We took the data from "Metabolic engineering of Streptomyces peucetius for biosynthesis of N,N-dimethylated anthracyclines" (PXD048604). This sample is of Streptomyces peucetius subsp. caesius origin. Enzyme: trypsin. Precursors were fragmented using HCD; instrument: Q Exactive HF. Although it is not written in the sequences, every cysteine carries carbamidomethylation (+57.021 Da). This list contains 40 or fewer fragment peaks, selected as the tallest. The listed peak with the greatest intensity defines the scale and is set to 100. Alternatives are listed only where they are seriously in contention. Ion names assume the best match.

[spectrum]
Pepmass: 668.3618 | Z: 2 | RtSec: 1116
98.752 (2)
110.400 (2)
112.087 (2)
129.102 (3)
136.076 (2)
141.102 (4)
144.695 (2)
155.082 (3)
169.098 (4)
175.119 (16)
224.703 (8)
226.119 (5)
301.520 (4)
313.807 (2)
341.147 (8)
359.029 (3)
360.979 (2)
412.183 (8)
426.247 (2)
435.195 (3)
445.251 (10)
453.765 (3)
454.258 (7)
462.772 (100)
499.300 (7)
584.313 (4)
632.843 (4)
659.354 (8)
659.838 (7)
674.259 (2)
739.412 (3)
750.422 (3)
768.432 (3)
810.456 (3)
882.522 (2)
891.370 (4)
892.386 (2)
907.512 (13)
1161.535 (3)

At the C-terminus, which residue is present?
R, that is, arginine.

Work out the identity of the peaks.
y(8)++ (462.772), y(1) (175.119), y(8)-NH3 (907.512), int PGAD (341.147), b(5) (412.183), precursor-H2O++ (659.354), y(4) (499.300), y(8)-NH3++ (454.258), b(3) (226.119), b(2) (169.098), a(2) (141.102), y(11)++ (584.313), y(12)++ (632.843), y(8)-H2O++ (453.765), int PG (155.082), y(7)-NH3 (810.456), int PATR (426.247), R-NH3 immonium (112.087)

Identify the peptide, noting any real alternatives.
APGADPATRPVQR, 0.99

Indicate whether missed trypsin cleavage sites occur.
The peptide contains none.